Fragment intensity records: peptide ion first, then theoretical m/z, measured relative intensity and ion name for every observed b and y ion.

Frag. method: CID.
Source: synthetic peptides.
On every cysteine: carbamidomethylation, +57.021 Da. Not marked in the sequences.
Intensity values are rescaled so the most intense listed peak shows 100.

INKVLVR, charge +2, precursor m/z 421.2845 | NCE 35
175.119	11	y1
228.134	30	b2
274.187	11	y2
307.721	30	y5^2+
356.229	29	b3
364.742	86	y6^2+
387.271	59	y3
455.298	23	b4
486.340	100	y4
568.382	5	b5
614.435	93	y5
667.450	9	b6
728.478	11	y6

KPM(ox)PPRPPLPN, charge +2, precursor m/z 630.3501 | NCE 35
226.155	14	b2
230.114	10	y2
373.190	5	b3
444.259	24	y8^2+
470.243	38	b4
515.797	19	b9^2+
537.303	5	y5
564.323	19	b10^2+
566.303	48	y10^2+
790.457	10	y7
887.510	100	y8
1034.545	14	y9
1127.639	10	b10

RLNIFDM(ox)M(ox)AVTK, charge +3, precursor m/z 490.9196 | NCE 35
147.113	6	y1
248.160	44	y2
249.163	6	b4^2+
270.192	2	b2
322.698	28	b5^2+
347.229	12	y3
356.672	12	y6^2+
380.211	6	b6^2+
384.235	17	b3
414.186	34	y7^2+
418.266	15	y4
453.729	11	b7^2+
497.319	100	b4
527.246	17	b8^2+
544.262	5	y9^2+
562.765	22	b9^2+
565.301	16	y5
601.283	2	y10^2+
612.299	74	b10^2+
644.388	29	b5
662.823	65	b11^2+
712.337	22	y6
759.415	9	b6
827.364	72	y7
906.450	2	b7
974.432	4	y8
1124.523	2	b9

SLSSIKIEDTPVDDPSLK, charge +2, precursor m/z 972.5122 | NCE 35
347.229	6	y3
444.282	100	y4
486.256	11	y9^2+
488.271	6	b5
537.787	2	b10^2+
559.309	32	y5
586.314	6	b11^2+
608.291	2	y11^2+
616.366	9	b6
674.336	11	y6
693.362	11	b13^2+
728.880	13	y13^2+
729.451	34	b7
773.404	13	y7
785.422	9	y14^2+
799.401	11	b15^2+
828.938	6	y15^2+
842.917	11	b16^2+
858.493	30	b8
870.457	55	y8
872.454	28	y16^2+
899.459	30	b17^2+
928.996	70	y17^2+
1074.568	26	b10
1086.531	26	y10
1171.620	6	b11
1215.574	38	y11
1270.689	6	b12
1328.658	32	y12
1385.716	43	b13
1456.753	17	y13
1500.743	94	b14
1684.828	6	b16
1797.912	4	b17

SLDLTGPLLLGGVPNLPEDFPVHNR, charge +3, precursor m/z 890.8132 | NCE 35
316.150	7	b3
426.221	1	y3
429.234	4	b4
530.282	7	b5
555.770	7	y9^2+
587.304	5	b6
622.342	3	y5
717.860	38	y12^2+
767.394	6	y13^2+
769.410	6	y6
795.905	21	y14^2+
797.440	6	b8
824.416	68	y15^2+
880.958	36	y16^2+
910.524	5	b9
937.500	10	y17^2+
1023.608	13	b10
1042.568	59	y19^2+
1071.079	100	y20^2+
1080.630	5	b11
1110.533	4	y9
1121.603	62	y21^2+
1137.651	4	b12
1178.145	10	y22^2+
1235.658	32	y23^2+
1236.720	21	b13
1434.712	1	y12
1560.900	2	b16

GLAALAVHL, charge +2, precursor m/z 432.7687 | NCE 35
132.102	11	y1
171.113	36	b2
242.150	34	b3
269.161	49	y2
276.679	2	y5^2+
312.197	1	y6^2+
313.187	51	b4
347.716	32	y7^2+
367.221	59	b8^2+
368.229	87	y3
404.258	61	y8^2+
426.271	61	b5
439.266	66	y4
497.308	42	b6
552.350	82	y5
596.377	38	b7
623.388	48	y6
694.425	100	y7
733.436	55	b8

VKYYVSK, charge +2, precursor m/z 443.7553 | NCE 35
147.113	2	y1
228.171	12	b2
234.145	3	y2
327.186	1	b5^2+
333.213	3	y3
370.703	1	b6^2+
391.234	4	b3
394.221	19	y6^2+
496.277	9	y4
554.297	1	b4
653.366	3	b5
659.340	100	y5
740.398	5	b6
787.435	6	y6

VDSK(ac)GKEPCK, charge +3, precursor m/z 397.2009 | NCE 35
147.113	2	y1
215.103	10	b2
329.182	2	b6^2+
359.681	4	y6^2+
404.196	5	y3
442.230	1	b8^2+
444.734	2	y7^2+
472.240	3	b4
488.250	70	y8^2+
522.245	2	b9^2+
529.262	1	b5
533.239	2	y4
545.763	100	y9^2+

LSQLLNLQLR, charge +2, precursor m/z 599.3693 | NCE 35
175.119	4	y1
201.123	2	b2
288.203	31	y2
322.198	1	y5^2+
329.182	18	b3
378.740	2	y6^2+
416.262	49	y3
435.282	2	y7^2+
442.266	28	b4
499.311	46	y8^2+
529.346	35	y4
542.827	20	y9^2+
555.350	46	b5
643.389	100	y5
669.393	12	b6
756.473	79	y6
782.477	14	b7
869.557	43	y7
910.536	16	b8
997.615	6	y8
1023.620	10	b9
1084.647	2	y9

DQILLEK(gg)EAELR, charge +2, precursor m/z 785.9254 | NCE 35
244.093	27	b2
288.203	34	y2
357.177	47	b3
417.246	35	y3
470.261	31	b4
488.283	32	y4
494.757	1	y7^2+
542.288	2	b8^2+
551.299	12	y8^2+
583.345	21	b5
607.841	21	y9^2+
617.325	44	y5
664.383	40	y10^2+
698.870	1	b11^2+
712.388	24	b6
728.412	51	y11^2+
859.463	58	y6
954.525	13	b7
988.506	100	y7
1083.568	18	b8
1101.590	96	y8
1154.605	18	b9
1214.674	60	y9
1283.648	19	b10
1327.758	10	y10
1396.732	17	b11

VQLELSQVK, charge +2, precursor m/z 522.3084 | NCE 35
228.134	32	b2
246.181	2	y2
341.218	10	b3
374.240	3	y3
461.272	11	y4
470.261	6	b4
472.774	7	y8^2+
574.356	11	y5
583.345	6	b5
670.377	2	b6
703.398	26	y6
798.436	3	b7
816.483	100	y7
897.504	5	b8

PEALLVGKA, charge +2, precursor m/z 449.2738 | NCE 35
218.150	7	y2
227.103	51	b2
275.171	36	y3
298.140	38	b3
336.226	3	y7^2+
374.240	34	y4
404.750	4	b8^2+
411.224	27	b4
487.324	35	y5
524.308	36	b5
600.408	25	y6
623.376	54	b6
671.445	100	y7
680.398	15	b7
800.488	24	y8
808.493	3	b8

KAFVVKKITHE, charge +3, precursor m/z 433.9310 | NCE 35
148.060	10	y1
285.119	7	y2
314.177	29	y5^2+
347.208	1	b3
378.224	7	y6^2+
386.167	8	y3
401.271	16	b7^2+
446.276	3	b4
457.813	3	b8^2+
477.293	12	y8^2+
499.251	23	y4
508.337	4	b9^2+
545.345	11	b5
550.827	35	y9^2+
576.866	53	b10^2+
586.345	100	y10^2+
627.346	20	y5
673.440	9	b6
755.441	5	y6
854.509	2	y7
953.578	1	y8

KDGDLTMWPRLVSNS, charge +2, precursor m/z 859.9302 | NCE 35
301.151	1	b3
381.179	1	b7^2+
386.719	1	y7^2+
416.178	12	b4
519.277	1	y5
529.262	8	b5
595.803	1	y10^2+
600.795	1	b10^2+
630.309	8	b6
652.345	2	y11^2+
657.337	6	b11^2+
675.378	9	y6
706.871	21	b12^2+
709.858	2	y12^2+
738.369	2	y13^2+
750.387	8	b13^2+
761.350	18	b7
772.431	100	y7
795.883	3	y14^2+
807.409	35	b14^2+
947.429	36	b8
958.510	62	y8
1044.482	3	b9
1089.551	32	y9
1190.599	34	y10
1200.583	4	b10
1303.683	29	y11
1313.667	3	b11
1412.735	4	b12
1418.710	2	y12
1475.731	14	y13
1590.758	14	y14